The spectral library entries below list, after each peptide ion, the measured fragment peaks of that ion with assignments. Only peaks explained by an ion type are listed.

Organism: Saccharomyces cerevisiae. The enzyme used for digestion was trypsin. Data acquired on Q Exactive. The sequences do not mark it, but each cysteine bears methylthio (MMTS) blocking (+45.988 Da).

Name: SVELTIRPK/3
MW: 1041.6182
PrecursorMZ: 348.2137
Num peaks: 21
74.061 8 y1++
84.045 9 immonium E-H2O
84.081 21 immonium K-NH3
86.097 100 immonium L/I
102.055 7 immonium E
129.102 38 y1-H2O+
130.086 6 y1-NH3+
147.112 10 y1+
159.112 90 a2+
187.108 12 b2+
187.144 8 internal LT-CO
197.128 17 internal LT-H2O
215.138 27 internal LT
244.165 7 y2+
307.701 6 y5++
371.241 6 internal TIR
400.266 13 y3+
419.761 14 y7-H2O++
513.349 16 y4+
614.396 34 y5+
727.480 6 y6+
Certainty: secure, 99%